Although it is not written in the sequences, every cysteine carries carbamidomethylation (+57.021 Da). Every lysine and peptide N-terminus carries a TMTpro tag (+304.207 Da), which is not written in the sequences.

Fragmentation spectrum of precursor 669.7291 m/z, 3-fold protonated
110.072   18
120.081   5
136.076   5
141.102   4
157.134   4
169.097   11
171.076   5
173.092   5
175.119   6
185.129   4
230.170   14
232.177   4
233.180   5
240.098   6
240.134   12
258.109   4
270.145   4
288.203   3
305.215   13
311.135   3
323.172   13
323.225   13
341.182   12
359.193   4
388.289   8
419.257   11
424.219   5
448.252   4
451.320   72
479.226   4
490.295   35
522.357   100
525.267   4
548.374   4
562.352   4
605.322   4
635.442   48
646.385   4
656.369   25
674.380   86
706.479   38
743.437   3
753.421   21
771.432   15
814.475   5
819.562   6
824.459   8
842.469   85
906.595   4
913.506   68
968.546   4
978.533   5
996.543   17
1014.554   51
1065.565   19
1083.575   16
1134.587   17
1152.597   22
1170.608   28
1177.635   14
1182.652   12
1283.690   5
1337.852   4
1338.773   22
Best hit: NAPSPAATSSLAIAK
How sure: 99%
Modified residues: only the fixed ones | Monoisotopic mass: 2006.1657 Da | Intensity explained: 77% | Bond coverage: 13 of 14 | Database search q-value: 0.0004 | Protein match: L-2-hydroxyglutarate dehydrogenase, mitochondrial (L2HGDH, A0A9F2NQW5) | Residues: 422-436 | Protein's organism: Python bivittatus | Order not shown by the fragments: P3-S4
Annotation: 451.320 y1, 522.357 y2, 635.442 y3, 706.479 y4, 819.562 y5, 906.595 y6, 419.257 b1, 490.295 b2, 674.380 b4, 771.432 b5, 842.469 b6, 913.506 b7, 1014.554 b8, 656.369 b4-H2O, 753.421 b5-H2O, 824.459 b6-H2O, 996.543 b8-H2O, 1083.575 b9-H2O, 1170.608 b10-H2O, 1283.690 b11-H2O, 646.385 a4, 743.437 a5, 814.475 a6, 141.102 internal-AP-CO, 157.134 internal-LA-CO, 169.097 internal-AP, 173.092 internal-AT, 185.129 internal-LA, 240.134 internal-PAA, 341.182 internal-PAAT, 359.193 internal-SSLA, 424.219 internal-PSPAA, 525.267 internal-PSPAAT, 305.215 tag ion

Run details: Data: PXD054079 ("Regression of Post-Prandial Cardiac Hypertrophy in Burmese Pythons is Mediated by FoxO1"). Sample source (organism): Python bivittatus. Recorded for this sample: material: heart ventricle tissue; mixed: pooled feeding timepoints (TMT multiplex). The proteins had been digested by trypsin. Acquisition was done on Q Exactive HF-X. Multiply charged fragments may be listed at their singly charged m/z, since the data were charge-deconvoluted.